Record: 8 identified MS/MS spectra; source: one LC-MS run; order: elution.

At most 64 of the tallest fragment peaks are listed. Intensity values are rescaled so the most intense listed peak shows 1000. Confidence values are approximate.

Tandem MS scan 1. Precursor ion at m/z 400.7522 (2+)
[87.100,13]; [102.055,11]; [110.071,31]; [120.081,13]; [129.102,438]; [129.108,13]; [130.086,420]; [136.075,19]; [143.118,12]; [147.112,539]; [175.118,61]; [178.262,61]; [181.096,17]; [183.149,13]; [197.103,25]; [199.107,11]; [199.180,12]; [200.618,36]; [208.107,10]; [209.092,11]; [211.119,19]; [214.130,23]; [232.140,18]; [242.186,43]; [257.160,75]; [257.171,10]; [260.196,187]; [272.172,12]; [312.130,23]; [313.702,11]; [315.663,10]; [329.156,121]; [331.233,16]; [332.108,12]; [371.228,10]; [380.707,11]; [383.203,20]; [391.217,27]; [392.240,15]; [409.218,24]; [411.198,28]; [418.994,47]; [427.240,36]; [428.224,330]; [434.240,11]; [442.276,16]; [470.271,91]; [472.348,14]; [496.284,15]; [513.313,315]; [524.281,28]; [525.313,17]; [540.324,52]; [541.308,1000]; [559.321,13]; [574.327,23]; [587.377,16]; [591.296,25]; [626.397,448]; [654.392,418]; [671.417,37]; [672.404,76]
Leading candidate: GRDVILK
Probability: 0.95
Ions assigned:
[87.100,13] "?"; [102.055,11] "?"; [110.071,31] "?"; [120.081,13] "?"; [129.102,438] "y1-H2O"; [129.108,13] "?"; [130.086,420] "y1-NH3"; [136.075,19] "?"; [143.118,12] "?"; [147.112,539] "y1"; [175.118,61] "?"; [178.262,61] "?"; [181.096,17] "?"; [183.149,13] "?"; [197.103,25] "b2-NH3"; [199.107,11] "?"; [199.180,12] "?"; [200.618,36] "?"; [208.107,10] "?"; [209.092,11] "?"; [211.119,19] "?"; [214.130,23] "b2"; [232.140,18] "?"; [242.186,43] "y2-H2O"; [257.160,75] "?"; [257.171,10] "?"; [260.196,187] "y2"; [272.172,12] "?"; [312.130,23] "b3-NH3"; [313.702,11] "?"; [315.663,10] "?"; [329.156,121] "b3"; [331.233,16] "?"; [332.108,12] "?"; [371.228,10] "?"; [380.707,11] "?"; [383.203,20] "?"; [391.217,27] "?"; [392.240,15] "parent-NH3^2"; [409.218,24] "?"; [411.198,28] "b4-NH3"; [418.994,47] "?"; [427.240,36] "?"; [428.224,330] "b4"; [434.240,11] "?"; [442.276,16] "?"; [470.271,91] "?"; [472.348,14] "y4"; [496.284,15] "?"; [513.313,315] "a5"; [524.281,28] "b5-NH3"; [525.313,17] "?"; [540.324,52] "?"; [541.308,1000] "b5"; [559.321,13] "?"; [574.327,23] "?"; [587.377,16] "y5"; [591.296,25] "?"; [626.397,448] "a6"; [654.392,418] "b6"; [671.417,37] "?"; [672.404,76] "?"

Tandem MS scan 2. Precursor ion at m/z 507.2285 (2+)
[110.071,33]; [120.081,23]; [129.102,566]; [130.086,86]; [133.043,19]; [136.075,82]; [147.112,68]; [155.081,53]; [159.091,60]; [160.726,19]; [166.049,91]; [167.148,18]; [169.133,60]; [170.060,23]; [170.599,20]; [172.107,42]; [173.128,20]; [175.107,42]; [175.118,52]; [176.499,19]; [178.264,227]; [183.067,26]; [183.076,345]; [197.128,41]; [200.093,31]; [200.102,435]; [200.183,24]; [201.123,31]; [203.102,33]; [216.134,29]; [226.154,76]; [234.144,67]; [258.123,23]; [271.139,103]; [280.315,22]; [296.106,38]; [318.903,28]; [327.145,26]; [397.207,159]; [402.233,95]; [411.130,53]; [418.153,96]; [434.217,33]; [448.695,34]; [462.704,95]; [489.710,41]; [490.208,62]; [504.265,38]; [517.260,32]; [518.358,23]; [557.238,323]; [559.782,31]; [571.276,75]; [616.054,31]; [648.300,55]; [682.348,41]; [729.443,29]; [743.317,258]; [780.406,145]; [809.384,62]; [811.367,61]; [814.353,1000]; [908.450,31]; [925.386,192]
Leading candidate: AQAWC[Carbamidomethyl]YSK
Probability: 0.99
Ions assigned:
[110.071,33] "?"; [120.081,23] "?"; [129.102,566] "y1-H2O"; [130.086,86] "y1-NH3"; [133.043,19] "immonium C(cam)"; [136.075,82] "immonium Y"; [147.112,68] "y1"; [155.081,53] "?"; [159.091,60] "immonium W"; [160.726,19] "?"; [166.049,91] "?"; [167.148,18] "?"; [169.133,60] "?"; [170.060,23] "?"; [170.599,20] "?"; [172.107,42] "a2"; [173.128,20] "?"; [175.107,42] "?"; [175.118,52] "?"; [176.499,19] "?"; [178.264,227] "?"; [183.067,26] "?"; [183.076,345] "b2-NH3"; [197.128,41] "?"; [200.093,31] "?"; [200.102,435] "b2"; [200.183,24] "?"; [201.123,31] "?"; [203.102,33] "?"; [216.134,29] "y2-H2O"; [226.154,76] "?"; [234.144,67] "y2"; [258.123,23] "internal AW"; [271.139,103] "b3"; [280.315,22] "?"; [296.106,38] "?"; [318.903,28] "?"; [327.145,26] "?"; [397.207,159] "y3"; [402.233,95] "?"; [411.130,53] "internal C[Carbamidomethyl]YS"; [418.153,96] "internal AWC[Carbamidomethyl]"; [434.217,33] "?"; [448.695,34] "?"; [462.704,95] "y7-H2O^2"; [489.710,41] "?"; [490.208,62] "?"; [504.265,38] "?"; [517.260,32] "?"; [518.358,23] "?"; [557.238,323] "y4"; [559.782,31] "?"; [571.276,75] "?"; [616.054,31] "?"; [648.300,55] "?"; [682.348,41] "?"; [729.443,29] "?"; [743.317,258] "y5"; [780.406,145] "?"; [809.384,62] "?"; [811.367,61] "?"; [814.353,1000] "y6"; [908.450,31] "?"; [925.386,192] "y7-NH3"

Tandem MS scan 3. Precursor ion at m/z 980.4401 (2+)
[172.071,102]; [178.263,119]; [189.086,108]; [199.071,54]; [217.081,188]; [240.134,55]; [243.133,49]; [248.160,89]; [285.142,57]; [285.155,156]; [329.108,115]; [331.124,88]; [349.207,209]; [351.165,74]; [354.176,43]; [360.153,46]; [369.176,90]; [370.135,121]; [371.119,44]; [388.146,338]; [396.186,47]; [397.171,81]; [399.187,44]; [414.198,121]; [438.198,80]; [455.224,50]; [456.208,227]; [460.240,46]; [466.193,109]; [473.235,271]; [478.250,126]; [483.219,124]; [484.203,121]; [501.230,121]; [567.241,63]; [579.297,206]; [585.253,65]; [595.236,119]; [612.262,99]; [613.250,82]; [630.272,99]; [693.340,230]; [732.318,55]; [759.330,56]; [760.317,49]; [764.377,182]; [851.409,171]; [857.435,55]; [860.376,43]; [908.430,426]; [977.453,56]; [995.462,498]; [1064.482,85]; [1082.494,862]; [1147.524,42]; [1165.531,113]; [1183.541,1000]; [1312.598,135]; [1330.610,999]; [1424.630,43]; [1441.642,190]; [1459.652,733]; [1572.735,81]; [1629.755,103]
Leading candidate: SENGLEFTSSGSANTETTK
Probability: 0.99
Ions assigned:
[172.071,102] "internal NG"; [178.263,119] "?"; [189.086,108] "a2"; [199.071,54] "b2-H2O"; [217.081,188] "b2"; [240.134,55] "?"; [243.133,49] "internal LE"; [248.160,89] "y2"; [285.142,57] "?"; [285.155,156] "internal NGL"; [329.108,115] "?"; [331.124,88] "b3"; [349.207,209] "y3"; [351.165,74] "?"; [354.176,43] "?"; [360.153,46] "a4"; [369.176,90] "?"; [370.135,121] "b4-H2O"; [371.119,44] "b4-NH3"; [388.146,338] "b4"; [396.186,47] "?"; [397.171,81] "?"; [399.187,44] "?"; [414.198,121] "internal ENGL"; [438.198,80] "?"; [455.224,50] "?"; [456.208,227] "?"; [460.240,46] "y4-H2O"; [466.193,109] "?"; [473.235,271] "a5"; [478.250,126] "y4"; [483.219,124] "b5-H2O"; [484.203,121] "b5-NH3"; [501.230,121] "b5"; [567.241,63] "?"; [579.297,206] "y5"; [585.253,65] "?"; [595.236,119] "?"; [612.262,99] "b6-H2O"; [613.250,82] "b6-NH3"; [630.272,99] "b6"; [693.340,230] "y6"; [732.318,55] "?"; [759.330,56] "b7-H2O"; [760.317,49] "b7-NH3"; [764.377,182] "y7"; [851.409,171] "y8"; [857.435,55] "?"; [860.376,43] "b8-H2O"; [908.430,426] "y9"; [977.453,56] "y10-H2O"; [995.462,498] "y10"; [1064.482,85] "y11-H2O"; [1082.494,862] "y11"; [1147.524,42] "?"; [1165.531,113] "y12-H2O"; [1183.541,1000] "y12"; [1312.598,135] "y13-H2O"; [1330.610,999] "y13"; [1424.630,43] "?"; [1441.642,190] "y14-H2O"; [1459.652,733] "y14"; [1572.735,81] "y15"; [1629.755,103] "y16"

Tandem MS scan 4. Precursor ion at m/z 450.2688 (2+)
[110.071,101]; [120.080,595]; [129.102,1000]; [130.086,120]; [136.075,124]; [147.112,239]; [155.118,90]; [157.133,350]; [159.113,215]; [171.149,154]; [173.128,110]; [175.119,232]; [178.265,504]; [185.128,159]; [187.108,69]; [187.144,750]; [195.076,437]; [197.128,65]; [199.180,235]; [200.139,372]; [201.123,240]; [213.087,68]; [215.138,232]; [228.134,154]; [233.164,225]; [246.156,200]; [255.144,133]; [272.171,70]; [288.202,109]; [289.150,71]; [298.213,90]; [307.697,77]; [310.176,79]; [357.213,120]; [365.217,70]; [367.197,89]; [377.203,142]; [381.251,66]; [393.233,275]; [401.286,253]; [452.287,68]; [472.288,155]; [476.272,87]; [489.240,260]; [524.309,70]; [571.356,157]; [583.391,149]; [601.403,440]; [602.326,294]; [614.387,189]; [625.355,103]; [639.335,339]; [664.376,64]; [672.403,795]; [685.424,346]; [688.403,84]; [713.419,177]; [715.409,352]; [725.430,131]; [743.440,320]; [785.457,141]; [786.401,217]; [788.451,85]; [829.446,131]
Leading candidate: ALLIQDAR
Probability: 0.90
Ions assigned:
[110.071,101] "?"; [120.080,595] "?"; [129.102,1000] "?"; [130.086,120] "?"; [136.075,124] "?"; [147.112,239] "?"; [155.118,90] "?"; [157.133,350] "a2"; [159.113,215] "?"; [171.149,154] "?"; [173.128,110] "?"; [175.119,232] "y1"; [178.265,504] "?"; [185.128,159] "b2"; [187.108,69] "?"; [187.144,750] "?"; [195.076,437] "?"; [197.128,65] "?"; [199.180,235] "?"; [200.139,372] "?"; [201.123,240] "?"; [213.087,68] "?"; [215.138,232] "?"; [228.134,154] "?"; [233.164,225] "?"; [246.156,200] "y2"; [255.144,133] "?"; [272.171,70] "?"; [288.202,109] "?"; [289.150,71] "?"; [298.213,90] "b3"; [307.697,77] "?"; [310.176,79] "?"; [357.213,120] "?"; [365.217,70] "?"; [367.197,89] "?"; [377.203,142] "?"; [381.251,66] "?"; [393.233,275] "?"; [401.286,253] "?"; [452.287,68] "?"; [472.288,155] "?"; [476.272,87] "?"; [489.240,260] "y4"; [524.309,70] "?"; [571.356,157] "?"; [583.391,149] "?"; [601.403,440] "?"; [602.326,294] "y5"; [614.387,189] "?"; [625.355,103] "?"; [639.335,339] "?"; [664.376,64] "?"; [672.403,795] "?"; [685.424,346] "?"; [688.403,84] "?"; [713.419,177] "?"; [715.409,352] "y6"; [725.430,131] "?"; [743.440,320] "?"; [785.457,141] "?"; [786.401,217] "?"; [788.451,85] "?"; [829.446,131] "?"

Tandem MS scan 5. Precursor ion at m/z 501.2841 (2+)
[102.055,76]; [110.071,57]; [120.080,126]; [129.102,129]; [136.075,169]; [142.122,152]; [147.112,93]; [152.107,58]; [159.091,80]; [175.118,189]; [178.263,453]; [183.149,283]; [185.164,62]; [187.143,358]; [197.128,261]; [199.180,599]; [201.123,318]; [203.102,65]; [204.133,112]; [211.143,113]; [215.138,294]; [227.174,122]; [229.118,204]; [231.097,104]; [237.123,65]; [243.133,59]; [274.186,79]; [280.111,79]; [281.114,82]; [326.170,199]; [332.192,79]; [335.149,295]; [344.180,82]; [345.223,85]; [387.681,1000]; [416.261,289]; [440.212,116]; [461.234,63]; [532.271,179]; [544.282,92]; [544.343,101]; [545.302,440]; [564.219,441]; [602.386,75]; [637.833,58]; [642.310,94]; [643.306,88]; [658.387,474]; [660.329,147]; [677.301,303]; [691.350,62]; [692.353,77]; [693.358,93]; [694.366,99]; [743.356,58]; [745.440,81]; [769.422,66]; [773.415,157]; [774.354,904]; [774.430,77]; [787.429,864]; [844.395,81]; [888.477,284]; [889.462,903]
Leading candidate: LTELEAAVR
Probability: 0.99
Ions assigned:
[102.055,76] "immonium E"; [110.071,57] "?"; [120.080,126] "?"; [129.102,129] "?"; [136.075,169] "?"; [142.122,152] "?"; [147.112,93] "?"; [152.107,58] "?"; [159.091,80] "?"; [175.118,189] "y1"; [178.263,453] "?"; [183.149,283] "?"; [185.164,62] "?"; [187.143,358] "a2"; [197.128,261] "b2-H2O"; [199.180,599] "?"; [201.123,318] "?"; [203.102,65] "?"; [204.133,112] "?"; [211.143,113] "?"; [215.138,294] "b2"; [227.174,122] "?"; [229.118,204] "?"; [231.097,104] "?"; [237.123,65] "?"; [243.133,59] "?"; [274.186,79] "y2"; [280.111,79] "?"; [281.114,82] "?"; [326.170,199] "b3-H2O"; [332.192,79] "?"; [335.149,295] "?"; [344.180,82] "b3"; [345.223,85] "y3"; [387.681,1000] "?"; [416.261,289] "y4"; [440.212,116] "?"; [461.234,63] "?"; [532.271,179] "?"; [544.282,92] "?"; [544.343,101] "?"; [545.302,440] "y5"; [564.219,441] "?"; [602.386,75] "?"; [637.833,58] "?"; [642.310,94] "?"; [643.306,88] "?"; [658.387,474] "y6"; [660.329,147] "?"; [677.301,303] "?"; [691.350,62] "?"; [692.353,77] "?"; [693.358,93] "?"; [694.366,99] "?"; [743.356,58] "?"; [745.440,81] "?"; [769.422,66] "y7-H2O"; [773.415,157] "?"; [774.354,904] "?"; [774.430,77] "?"; [787.429,864] "y7"; [844.395,81] "?"; [888.477,284] "y8"; [889.462,903] "?"

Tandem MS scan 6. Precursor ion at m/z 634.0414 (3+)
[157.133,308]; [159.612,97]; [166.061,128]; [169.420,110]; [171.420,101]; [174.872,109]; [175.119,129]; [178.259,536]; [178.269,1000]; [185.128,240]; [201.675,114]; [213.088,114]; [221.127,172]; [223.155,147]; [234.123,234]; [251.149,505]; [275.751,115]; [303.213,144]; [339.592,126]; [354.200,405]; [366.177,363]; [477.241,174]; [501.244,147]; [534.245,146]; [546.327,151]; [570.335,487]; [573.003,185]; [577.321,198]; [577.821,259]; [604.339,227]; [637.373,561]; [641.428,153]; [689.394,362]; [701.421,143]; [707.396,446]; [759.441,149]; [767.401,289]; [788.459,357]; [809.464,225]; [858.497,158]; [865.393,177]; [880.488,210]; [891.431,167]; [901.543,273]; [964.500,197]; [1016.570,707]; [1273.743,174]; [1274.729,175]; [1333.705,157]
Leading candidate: ALVTNKPVVSALHGAVPAR
Probability: 0.90
Ions assigned:
[157.133,308] "a2"; [159.612,97] "?"; [166.061,128] "?"; [169.420,110] "?"; [171.420,101] "?"; [174.872,109] "?"; [175.119,129] "y1"; [178.259,536] "?"; [178.269,1000] "?"; [185.128,240] "b2"; [201.675,114] "?"; [213.088,114] "?"; [221.127,172] "?"; [223.155,147] "?"; [234.123,234] "?"; [251.149,505] "?"; [275.751,115] "?"; [303.213,144] "?"; [339.592,126] "?"; [354.200,405] "y7^2"; [366.177,363] "?"; [477.241,174] "?"; [501.244,147] "?"; [534.245,146] "?"; [546.327,151] "?"; [570.335,487] "y6"; [573.003,185] "?"; [577.321,198] "?"; [577.821,259] "?"; [604.339,227] "?"; [637.373,561] "y13^2"; [641.428,153] "?"; [689.394,362] "?"; [701.421,143] "y14^2"; [707.396,446] "y7"; [759.441,149] "?"; [767.401,289] "?"; [788.459,357] "?"; [809.464,225] "?"; [858.497,158] "y17^2"; [865.393,177] "?"; [880.488,210] "?"; [891.431,167] "?"; [901.543,273] "?"; [964.500,197] "?"; [1016.570,707] "?"; [1273.743,174] "y13"; [1274.729,175] "?"; [1333.705,157] "?"

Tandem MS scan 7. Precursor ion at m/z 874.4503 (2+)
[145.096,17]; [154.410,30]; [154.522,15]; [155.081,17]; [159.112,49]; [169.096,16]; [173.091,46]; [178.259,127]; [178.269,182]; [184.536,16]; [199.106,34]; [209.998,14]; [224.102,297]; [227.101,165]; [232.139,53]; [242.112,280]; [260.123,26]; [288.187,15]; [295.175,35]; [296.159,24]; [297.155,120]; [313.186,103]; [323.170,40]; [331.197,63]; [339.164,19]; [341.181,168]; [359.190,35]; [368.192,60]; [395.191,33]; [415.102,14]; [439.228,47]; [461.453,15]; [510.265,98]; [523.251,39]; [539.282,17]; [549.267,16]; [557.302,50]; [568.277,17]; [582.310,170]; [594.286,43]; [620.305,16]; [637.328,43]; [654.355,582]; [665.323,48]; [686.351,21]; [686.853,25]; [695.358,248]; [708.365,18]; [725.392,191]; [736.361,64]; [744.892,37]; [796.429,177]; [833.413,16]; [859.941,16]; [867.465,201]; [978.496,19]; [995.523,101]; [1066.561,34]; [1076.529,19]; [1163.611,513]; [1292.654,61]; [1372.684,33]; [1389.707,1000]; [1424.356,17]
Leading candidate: ATSVPEPAQAAAPPEVGR
Probability: 0.99
Ions assigned:
[145.096,17] "a2"; [154.410,30] "?"; [154.522,15] "?"; [155.081,17] "b2-H2O"; [159.112,49] "?"; [169.096,16] "internal PA"; [173.091,46] "b2"; [178.259,127] "?"; [178.269,182] "?"; [184.536,16] "?"; [199.106,34] "internal PE-CO"; [209.998,14] "?"; [224.102,297] "?"; [227.101,165] "internal PE"; [232.139,53] "y2"; [242.112,280] "b3-H2O"; [260.123,26] "b3"; [288.187,15] "?"; [295.175,35] "?"; [296.159,24] "?"; [297.155,120] "internal PAQ"; [313.186,103] "?"; [323.170,40] "?"; [331.197,63] "a4"; [339.164,19] "?"; [341.181,168] "b4-H2O"; [359.190,35] "b4"; [368.192,60] "internal PAQA"; [395.191,33] "internal PEPA"; [415.102,14] "?"; [439.228,47] "internal PAQAA"; [461.453,15] "?"; [510.265,98] "internal PAQAAA"; [523.251,39] "internal PEPAQ"; [539.282,17] "?"; [549.267,16] "?"; [557.302,50] "y5"; [568.277,17] "?"; [582.310,170] "y12^2"; [594.286,43] "internal PEPAQA"; [620.305,16] "?"; [637.328,43] "y6-NH3"; [654.355,582] "y6"; [665.323,48] "?"; [686.351,21] "y14-H2O^2"; [686.853,25] "y14-H2O^2 M+1"; [695.358,248] "y14^2"; [708.365,18] "y7-NH3"; [725.392,191] "y7"; [736.361,64] "?"; [744.892,37] "y15^2"; [796.429,177] "y8"; [833.413,16] "?"; [859.941,16] "?"; [867.465,201] "y9"; [978.496,19] "y10-NH3"; [995.523,101] "y10"; [1066.561,34] "y11"; [1076.529,19] "b12-H2O"; [1163.611,513] "y12"; [1292.654,61] "y13"; [1372.684,33] "y14-NH3"; [1389.707,1000] "y14"; [1424.356,17] "?"

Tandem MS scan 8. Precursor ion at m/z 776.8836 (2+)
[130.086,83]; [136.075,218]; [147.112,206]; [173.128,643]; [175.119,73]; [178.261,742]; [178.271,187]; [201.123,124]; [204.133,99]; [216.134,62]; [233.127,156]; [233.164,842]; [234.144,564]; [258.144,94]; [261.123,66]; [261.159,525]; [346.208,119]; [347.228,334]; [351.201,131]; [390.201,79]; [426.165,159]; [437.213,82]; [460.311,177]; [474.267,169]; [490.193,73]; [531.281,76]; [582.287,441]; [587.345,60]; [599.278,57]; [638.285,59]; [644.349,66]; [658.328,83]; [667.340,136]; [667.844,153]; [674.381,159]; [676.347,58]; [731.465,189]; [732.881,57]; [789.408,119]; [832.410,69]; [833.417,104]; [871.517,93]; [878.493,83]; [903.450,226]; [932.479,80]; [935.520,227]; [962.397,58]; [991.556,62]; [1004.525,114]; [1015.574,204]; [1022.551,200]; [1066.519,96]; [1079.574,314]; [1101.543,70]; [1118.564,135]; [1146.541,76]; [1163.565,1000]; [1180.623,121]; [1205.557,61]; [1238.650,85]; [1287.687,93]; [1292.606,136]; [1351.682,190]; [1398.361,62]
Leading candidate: FLEPYNDSIQAQK
Probability: 0.99
Ions assigned:
[130.086,83] "y1-NH3"; [136.075,218] "immonium Y"; [147.112,206] "y1"; [173.128,643] "internal SI-CO"; [175.119,73] "?"; [178.261,742] "?"; [178.271,187] "?"; [201.123,124] "internal SI"; [204.133,99] "?"; [216.134,62] "?"; [233.127,156] "internal PY-CO"; [233.164,842] "a2"; [234.144,564] "?"; [258.144,94] "y2-NH3"; [261.123,66] "internal PY"; [261.159,525] "b2"; [346.208,119] "y3"; [347.228,334] "?"; [351.201,131] "?"; [390.201,79] "b3"; [426.165,159] "?"; [437.213,82] "?"; [460.311,177] "?"; [474.267,169] "y4"; [490.193,73] "internal PYND"; [531.281,76] "?"; [582.287,441] "y10^2"; [587.345,60] "y5"; [599.278,57] "?"; [638.285,59] "?"; [644.349,66] "?"; [658.328,83] "?"; [667.340,136] "?"; [667.844,153] "?"; [674.381,159] "y6"; [676.347,58] "?"; [731.465,189] "?"; [732.881,57] "?"; [789.408,119] "y7"; [832.410,69] "?"; [833.417,104] "?"; [871.517,93] "?"; [878.493,83] "?"; [903.450,226] "y8"; [932.479,80] "?"; [935.520,227] "?"; [962.397,58] "?"; [991.556,62] "?"; [1004.525,114] "?"; [1015.574,204] "?"; [1022.551,200] "?"; [1066.519,96] "y9"; [1079.574,314] "?"; [1101.543,70] "?"; [1118.564,135] "?"; [1146.541,76] "y10-NH3"; [1163.565,1000] "y10"; [1180.623,121] "?"; [1205.557,61] "?"; [1238.650,85] "?"; [1287.687,93] "?"; [1292.606,136] "y11"; [1351.682,190] "?"; [1398.361,62] "?"

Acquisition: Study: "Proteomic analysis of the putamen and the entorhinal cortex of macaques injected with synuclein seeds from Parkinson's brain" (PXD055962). Conditions of this sample: organism: Papio (baboon). The digestion used trypsin. Spectra from Orbitrap Fusion Lumos, fragmentation method HCD.